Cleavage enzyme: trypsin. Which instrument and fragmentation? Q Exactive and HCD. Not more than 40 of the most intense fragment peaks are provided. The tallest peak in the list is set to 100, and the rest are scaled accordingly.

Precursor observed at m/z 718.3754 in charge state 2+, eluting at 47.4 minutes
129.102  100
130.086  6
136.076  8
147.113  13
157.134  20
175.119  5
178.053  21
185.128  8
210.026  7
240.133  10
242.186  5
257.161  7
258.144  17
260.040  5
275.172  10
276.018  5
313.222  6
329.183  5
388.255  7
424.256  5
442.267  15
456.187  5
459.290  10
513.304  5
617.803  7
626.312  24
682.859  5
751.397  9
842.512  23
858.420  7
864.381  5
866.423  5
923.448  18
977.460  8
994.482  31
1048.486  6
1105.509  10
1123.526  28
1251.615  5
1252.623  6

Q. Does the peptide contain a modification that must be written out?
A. No, nothing to report.

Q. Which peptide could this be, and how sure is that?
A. ALKEAGDYEALQK - 99%

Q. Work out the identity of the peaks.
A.
129.102	y1-H2O
994.482	y9
1123.526	y10
626.312	y11^2+
157.134	a2
923.448	y8
258.144	y2-NH3
442.267	b4
147.113	y1
275.172	y2
459.290	y4
1105.509	y10-H2O
751.397	y6
136.076	immonium Y
185.128	b2
977.460	b9
617.803	y11-NH3^2+
388.255	y3
257.161	y2-H2O
313.222	b3
1252.623	y11 iso1
1048.486	b10
130.086	y1-NH3
1251.615	y11
329.183	internal-KEA
866.423	y7
424.256	b4-H2O
242.186	internal-LK
513.304	b5
682.859	y12^2+

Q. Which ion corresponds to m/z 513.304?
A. m/z 513.304 represents b5, namely the first 5 residues (ALKEA), charge 1+.